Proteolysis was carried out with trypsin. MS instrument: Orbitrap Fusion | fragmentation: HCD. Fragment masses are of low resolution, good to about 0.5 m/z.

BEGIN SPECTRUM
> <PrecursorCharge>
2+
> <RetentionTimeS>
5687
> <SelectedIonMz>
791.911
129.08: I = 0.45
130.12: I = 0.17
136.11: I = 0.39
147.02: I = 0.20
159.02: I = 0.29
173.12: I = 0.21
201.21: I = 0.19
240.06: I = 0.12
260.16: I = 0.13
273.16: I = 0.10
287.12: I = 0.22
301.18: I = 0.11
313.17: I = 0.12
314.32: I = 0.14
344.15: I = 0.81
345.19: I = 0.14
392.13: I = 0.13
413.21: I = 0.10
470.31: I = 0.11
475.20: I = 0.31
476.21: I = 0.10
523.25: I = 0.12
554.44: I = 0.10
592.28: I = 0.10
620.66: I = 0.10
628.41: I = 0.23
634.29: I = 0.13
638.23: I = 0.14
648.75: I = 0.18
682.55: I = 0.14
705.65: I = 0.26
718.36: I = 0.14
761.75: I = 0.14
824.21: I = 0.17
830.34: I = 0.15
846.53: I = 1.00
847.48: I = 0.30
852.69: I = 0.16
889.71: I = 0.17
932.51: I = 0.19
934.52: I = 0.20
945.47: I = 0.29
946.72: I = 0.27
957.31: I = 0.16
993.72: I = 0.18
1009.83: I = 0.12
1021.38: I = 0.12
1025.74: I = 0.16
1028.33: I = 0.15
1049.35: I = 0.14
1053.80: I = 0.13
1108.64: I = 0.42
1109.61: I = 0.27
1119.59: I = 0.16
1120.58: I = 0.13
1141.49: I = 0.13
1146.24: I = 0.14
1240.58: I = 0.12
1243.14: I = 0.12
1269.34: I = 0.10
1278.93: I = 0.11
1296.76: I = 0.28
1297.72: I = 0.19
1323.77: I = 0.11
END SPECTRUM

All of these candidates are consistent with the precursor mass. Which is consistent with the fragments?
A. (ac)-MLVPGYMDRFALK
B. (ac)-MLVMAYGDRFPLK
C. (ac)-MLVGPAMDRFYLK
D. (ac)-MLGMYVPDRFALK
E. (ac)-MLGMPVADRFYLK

D, sequence (ac)-MLGMYVPDRFALK. Matched b and y ions by option: 9 for A, 8 for B, 8 for C, 17 for D and 13 for E.

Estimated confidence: almost certain
What each peak is:
- y1-H2O, 129.08
- imm(Y), 136.11
- y1, 147.02
- y2, 260.16
- b2, 287.12
- y3-H2O, 313.17
- b3, 344.15
- b4, 475.20
- b4 M+1, 476.21
- y5, 634.29
- b5, 638.23
- y12^2+, 705.65
- y7, 846.53
- y7 M+1, 847.48
- y8, 945.47
- y9, 1108.64
- y9 M+1, 1109.61
- y11, 1296.76
- y11 M+1, 1297.72